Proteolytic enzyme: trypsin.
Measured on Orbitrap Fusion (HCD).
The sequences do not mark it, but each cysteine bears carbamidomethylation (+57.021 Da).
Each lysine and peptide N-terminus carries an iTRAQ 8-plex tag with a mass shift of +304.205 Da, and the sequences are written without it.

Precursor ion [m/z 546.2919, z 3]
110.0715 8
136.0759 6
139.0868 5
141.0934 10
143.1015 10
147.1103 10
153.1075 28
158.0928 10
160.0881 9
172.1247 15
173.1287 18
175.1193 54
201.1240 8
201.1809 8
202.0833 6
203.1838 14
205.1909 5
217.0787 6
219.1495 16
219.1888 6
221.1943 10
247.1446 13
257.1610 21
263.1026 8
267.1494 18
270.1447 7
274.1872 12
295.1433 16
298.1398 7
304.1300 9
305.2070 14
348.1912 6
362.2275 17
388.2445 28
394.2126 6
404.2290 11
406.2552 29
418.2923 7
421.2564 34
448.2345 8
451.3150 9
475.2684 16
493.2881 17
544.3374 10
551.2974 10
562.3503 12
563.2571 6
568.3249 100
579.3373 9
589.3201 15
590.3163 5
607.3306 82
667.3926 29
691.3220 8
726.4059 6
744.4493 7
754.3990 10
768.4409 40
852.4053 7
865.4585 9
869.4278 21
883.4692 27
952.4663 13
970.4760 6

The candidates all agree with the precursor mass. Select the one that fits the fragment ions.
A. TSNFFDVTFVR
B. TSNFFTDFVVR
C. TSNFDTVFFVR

C, which is TSNFDTVFFVR.

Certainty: 99%
Peak assignments:
y1	175.12
y2	274.19
y3	421.26
y4	568.32
y5	667.39
y6	768.44
y7	883.47
b1	406.26
b2	493.29
b3	607.33
b4	754.40
b5	869.43
b6	970.48
y1-NH3	158.09
y2-NH3	257.16
y3-NH3	404.23
y4-NH3	551.30
y7-H2O	865.46
b3-H2O	589.32
b3-NH3	590.32
b5-NH3	852.41
b6-H2O	952.47
a3	579.34
a4	726.41
int(TV-CO)	173.13
int(TV)	201.12
int(SN)	202.08
int(VF-CO)	219.15
int(VF)	247.14
int(FD)	263.10
int(FF-CO)	267.15
int(FF)	295.14
int(TVF)	348.19
int(VFF)	394.21